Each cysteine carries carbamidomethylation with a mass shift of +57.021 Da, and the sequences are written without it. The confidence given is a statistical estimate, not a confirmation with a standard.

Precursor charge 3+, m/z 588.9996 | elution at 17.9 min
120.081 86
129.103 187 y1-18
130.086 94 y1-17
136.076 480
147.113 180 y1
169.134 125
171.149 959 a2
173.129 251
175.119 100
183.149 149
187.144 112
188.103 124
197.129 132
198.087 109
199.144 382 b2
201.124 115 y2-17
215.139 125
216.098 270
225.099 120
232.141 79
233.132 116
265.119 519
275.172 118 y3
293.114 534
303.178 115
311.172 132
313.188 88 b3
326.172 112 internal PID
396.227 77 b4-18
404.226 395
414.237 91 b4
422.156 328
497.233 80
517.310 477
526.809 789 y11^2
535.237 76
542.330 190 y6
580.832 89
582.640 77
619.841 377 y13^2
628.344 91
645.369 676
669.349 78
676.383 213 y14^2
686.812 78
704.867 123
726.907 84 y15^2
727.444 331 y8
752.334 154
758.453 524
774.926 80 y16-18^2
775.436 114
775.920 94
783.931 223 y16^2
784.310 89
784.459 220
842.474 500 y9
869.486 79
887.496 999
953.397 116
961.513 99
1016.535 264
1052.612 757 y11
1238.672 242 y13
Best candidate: VVNTLGEPIDGKGPIGAK (near certain, 99%)
Mods: none
Chemical formula: C78H133N21O25
Calculated monoisotopic mass: 1763.9781 Da
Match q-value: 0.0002
Protein: ATP synthase subunit alpha (atpA, Q9KNH3)
Taxon: Vibrio cholerae
Neutral mass: 1763.977 Da

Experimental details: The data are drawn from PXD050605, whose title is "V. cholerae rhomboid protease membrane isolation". Source species: Vibrio cholerae O1 biovar El Tor str. N16961. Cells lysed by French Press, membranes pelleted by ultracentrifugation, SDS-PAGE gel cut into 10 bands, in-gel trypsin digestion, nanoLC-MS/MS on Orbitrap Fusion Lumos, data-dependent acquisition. The sample: strain: N16961; material: membrane fraction; fraction: gel band 10. Digestion protease: trypsin. Instrument | Orbitrap Fusion Lumos.